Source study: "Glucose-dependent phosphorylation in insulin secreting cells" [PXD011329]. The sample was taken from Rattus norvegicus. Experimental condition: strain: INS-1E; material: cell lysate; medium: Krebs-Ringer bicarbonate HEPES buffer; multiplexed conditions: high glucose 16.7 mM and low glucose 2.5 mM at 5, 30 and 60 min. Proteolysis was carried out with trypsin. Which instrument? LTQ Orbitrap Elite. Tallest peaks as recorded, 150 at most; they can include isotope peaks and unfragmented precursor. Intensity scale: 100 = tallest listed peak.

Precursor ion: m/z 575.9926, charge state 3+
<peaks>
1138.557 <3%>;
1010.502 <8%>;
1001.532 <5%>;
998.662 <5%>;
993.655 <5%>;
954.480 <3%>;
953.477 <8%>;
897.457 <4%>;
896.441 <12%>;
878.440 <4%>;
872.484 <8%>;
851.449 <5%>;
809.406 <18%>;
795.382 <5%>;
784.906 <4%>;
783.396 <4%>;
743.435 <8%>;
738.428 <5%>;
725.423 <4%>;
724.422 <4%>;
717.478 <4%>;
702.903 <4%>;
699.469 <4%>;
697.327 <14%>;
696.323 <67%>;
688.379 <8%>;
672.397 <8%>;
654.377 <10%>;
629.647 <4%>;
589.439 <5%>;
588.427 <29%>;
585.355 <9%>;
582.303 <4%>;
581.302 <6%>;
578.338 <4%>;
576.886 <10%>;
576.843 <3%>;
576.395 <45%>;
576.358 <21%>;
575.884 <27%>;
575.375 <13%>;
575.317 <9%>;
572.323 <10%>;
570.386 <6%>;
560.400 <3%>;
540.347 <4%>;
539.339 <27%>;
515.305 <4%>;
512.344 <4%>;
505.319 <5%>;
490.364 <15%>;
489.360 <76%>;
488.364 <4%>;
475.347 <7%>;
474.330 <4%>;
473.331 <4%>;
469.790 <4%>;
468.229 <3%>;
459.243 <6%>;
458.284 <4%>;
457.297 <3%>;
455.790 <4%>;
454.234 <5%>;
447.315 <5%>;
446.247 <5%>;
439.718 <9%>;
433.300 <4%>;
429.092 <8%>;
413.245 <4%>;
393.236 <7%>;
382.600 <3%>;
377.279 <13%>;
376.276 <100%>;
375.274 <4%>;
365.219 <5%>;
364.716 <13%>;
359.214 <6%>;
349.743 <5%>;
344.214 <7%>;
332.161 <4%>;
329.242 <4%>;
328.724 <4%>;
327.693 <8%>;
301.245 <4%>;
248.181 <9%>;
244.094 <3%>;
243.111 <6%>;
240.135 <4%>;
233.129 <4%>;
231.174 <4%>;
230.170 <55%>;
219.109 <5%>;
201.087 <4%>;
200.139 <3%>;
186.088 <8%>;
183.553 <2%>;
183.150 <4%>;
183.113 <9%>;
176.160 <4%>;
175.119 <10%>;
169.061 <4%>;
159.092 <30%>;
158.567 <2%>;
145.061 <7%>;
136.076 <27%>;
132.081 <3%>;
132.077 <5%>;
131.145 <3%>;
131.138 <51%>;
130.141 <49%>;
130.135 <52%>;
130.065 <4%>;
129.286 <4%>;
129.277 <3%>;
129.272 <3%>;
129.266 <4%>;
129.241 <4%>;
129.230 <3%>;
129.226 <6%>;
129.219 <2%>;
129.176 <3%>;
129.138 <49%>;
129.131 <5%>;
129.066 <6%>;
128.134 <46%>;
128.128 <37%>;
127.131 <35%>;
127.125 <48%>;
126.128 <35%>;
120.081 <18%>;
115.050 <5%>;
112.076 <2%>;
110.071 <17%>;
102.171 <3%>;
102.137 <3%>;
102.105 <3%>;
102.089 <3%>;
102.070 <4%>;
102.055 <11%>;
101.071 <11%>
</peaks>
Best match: [+229.1629]-YMGDLSGGQVLK[+229.1629]
Posterior probability: 99%
Modified residues: a TMT 6/10/11-plex tag on the N-terminus and a TMT 6/10/11-plex tag on K12
Molecular formula: C71[13C]8H130N16[15N]2O22S
Calculated monoisotopic mass: 1724.9537 Da
Matched intensity: 56%
Species: Rattus norvegicus
Measured neutral mass: 1724.956 Da
Residues the ladder does not order: M2-G3, G8-Q9
Explained peaks: 101.07 -> Q immonium, 126.13 -> reporter ion, 127.13 -> reporter ion, 127.13 -> reporter ion, 128.13 -> reporter ion, 128.13 -> reporter ion, 129.13 -> reporter ion, 129.14 -> reporter ion, 130.14 -> reporter ion, 130.14 -> reporter ion, 131.14 -> reporter ion, 131.15 -> reporter ion, 136.08 -> Y immonium, 230.17 -> tag ion, 231.17 -> tag ion 13C, 243.11 -> internal GGQ, 376.28 -> y1+, 377.28 -> y1+ 13C, 393.24 -> b1+, 489.36 -> y2+, 490.36 -> y2+ 13C, 581.30 -> b3+, 582.30 -> b3+ 13C, 588.43 -> y3+, 696.32 -> b4+, 697.33 -> b4+ 13C, 699.47 -> y4-NH3+, 809.41 -> b5+, 878.44 -> b6-H2O+, 896.44 -> b6+, 953.48 -> b7+, 954.48 -> b7+ 13C, 1138.56 -> b9+